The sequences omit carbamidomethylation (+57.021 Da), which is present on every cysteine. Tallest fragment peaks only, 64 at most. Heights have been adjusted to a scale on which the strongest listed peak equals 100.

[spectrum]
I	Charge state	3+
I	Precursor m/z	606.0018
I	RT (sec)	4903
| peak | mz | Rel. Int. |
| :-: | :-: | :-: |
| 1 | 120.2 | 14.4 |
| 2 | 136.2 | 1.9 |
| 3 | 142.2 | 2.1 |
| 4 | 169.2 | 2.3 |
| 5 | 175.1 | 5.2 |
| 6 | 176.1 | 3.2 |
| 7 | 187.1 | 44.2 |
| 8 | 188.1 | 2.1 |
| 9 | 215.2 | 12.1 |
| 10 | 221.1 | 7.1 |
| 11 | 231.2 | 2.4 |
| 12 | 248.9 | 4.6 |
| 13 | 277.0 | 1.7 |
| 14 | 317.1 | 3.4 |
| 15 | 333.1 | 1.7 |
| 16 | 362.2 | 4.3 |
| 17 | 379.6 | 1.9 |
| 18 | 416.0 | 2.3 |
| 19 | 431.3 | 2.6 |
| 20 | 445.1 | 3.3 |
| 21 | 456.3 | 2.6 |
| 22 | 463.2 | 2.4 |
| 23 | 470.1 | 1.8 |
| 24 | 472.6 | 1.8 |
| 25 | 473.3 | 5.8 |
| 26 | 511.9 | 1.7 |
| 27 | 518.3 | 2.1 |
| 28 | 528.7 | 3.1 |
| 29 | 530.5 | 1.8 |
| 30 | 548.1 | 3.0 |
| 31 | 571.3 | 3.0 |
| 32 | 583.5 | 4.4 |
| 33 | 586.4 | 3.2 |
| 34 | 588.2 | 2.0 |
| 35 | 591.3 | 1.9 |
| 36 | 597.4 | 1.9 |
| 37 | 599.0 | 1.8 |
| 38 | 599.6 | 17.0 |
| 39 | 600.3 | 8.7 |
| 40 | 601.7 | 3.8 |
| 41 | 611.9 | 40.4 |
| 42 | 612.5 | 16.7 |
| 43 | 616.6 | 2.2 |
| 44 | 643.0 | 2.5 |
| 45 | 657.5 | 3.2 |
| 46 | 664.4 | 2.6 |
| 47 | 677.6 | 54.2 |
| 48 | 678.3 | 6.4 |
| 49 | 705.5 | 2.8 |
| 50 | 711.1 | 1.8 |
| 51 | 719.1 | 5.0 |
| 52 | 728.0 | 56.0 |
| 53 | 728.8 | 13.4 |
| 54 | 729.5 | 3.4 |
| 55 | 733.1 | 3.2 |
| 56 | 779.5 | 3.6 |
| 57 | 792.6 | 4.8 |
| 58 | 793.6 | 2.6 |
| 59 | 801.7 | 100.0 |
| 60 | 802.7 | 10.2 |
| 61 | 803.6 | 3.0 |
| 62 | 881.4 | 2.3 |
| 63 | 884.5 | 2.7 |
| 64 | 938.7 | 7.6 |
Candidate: DVFTMGARPIAALNALR (confidence 99%)
Mods: none
Molecular formula: C80H134N24O22S
Error: +0.6 ppm
Intensity explained: 69%
Bond coverage: 12 of 16
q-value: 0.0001
Organism: Methylorubrum extorquens
Measured neutral mass: 1814.984 Da
Matched peaks: 120.2: immonium F, 175.1: y1, 187.1: a2, 215.2: b2, 362.2: b3, 456.3: y4-NH3, 463.2: b4, 473.3: y4, 548.1: y10^2+, 583.5: y11^2+, 586.4: y5, 600.3: prec-H2O^3+, 611.9: y12^2+, 657.5: y6, 677.6: y13^2+, 728.0: y14^2+, 729.5: b14^2+, 801.7: y15^2+, 938.7: y9

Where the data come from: Species sampled: Methylorubrum extorquens PA1. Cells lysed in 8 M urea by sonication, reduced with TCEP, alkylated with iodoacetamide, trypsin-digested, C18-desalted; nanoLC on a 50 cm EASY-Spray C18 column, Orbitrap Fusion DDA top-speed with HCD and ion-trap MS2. Conditions of this sample: strain: PA1; material: bacterial cells; setting: in planta (Arabidopsis thaliana phyllosphere). Digestion: trypsin. Spectra were acquired by HCD fragmentation; the instrument was Orbitrap Fusion. Fragment m/z values are accurate only to about 0.5.